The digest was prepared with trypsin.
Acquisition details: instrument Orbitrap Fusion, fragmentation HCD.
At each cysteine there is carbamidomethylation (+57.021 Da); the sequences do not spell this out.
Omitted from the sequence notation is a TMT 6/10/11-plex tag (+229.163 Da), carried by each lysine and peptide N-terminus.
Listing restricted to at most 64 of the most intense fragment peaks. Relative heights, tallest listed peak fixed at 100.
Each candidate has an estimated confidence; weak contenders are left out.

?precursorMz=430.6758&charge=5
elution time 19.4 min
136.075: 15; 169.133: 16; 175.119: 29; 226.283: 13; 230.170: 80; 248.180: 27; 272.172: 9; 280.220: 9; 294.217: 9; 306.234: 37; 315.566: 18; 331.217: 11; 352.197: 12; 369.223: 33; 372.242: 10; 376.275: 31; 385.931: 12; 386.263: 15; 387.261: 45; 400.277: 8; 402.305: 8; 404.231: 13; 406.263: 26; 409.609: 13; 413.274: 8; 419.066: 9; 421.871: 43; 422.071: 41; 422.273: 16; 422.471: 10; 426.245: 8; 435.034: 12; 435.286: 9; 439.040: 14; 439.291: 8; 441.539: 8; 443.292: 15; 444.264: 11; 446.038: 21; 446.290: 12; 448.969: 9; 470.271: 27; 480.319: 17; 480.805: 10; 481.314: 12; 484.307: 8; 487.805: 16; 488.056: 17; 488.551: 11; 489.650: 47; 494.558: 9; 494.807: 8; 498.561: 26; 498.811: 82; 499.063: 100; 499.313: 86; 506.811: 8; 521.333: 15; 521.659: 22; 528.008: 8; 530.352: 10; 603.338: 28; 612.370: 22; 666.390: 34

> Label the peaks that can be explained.
175.119 -> y1+, 230.170 -> tag ion, 272.172 -> y2+, 294.217 -> b1++, 315.566 -> b2+++, 352.197 -> y3-NH3+, 369.223 -> y3+, 385.931 -> b4+++, 386.263 -> b4+++ M+1, 409.609 -> b5+++, 443.292 -> b6+++, 470.271 -> y4+, 603.338 -> y11++, 666.390 -> y6+

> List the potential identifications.
KKPNATRPVTPPR - confident, 99%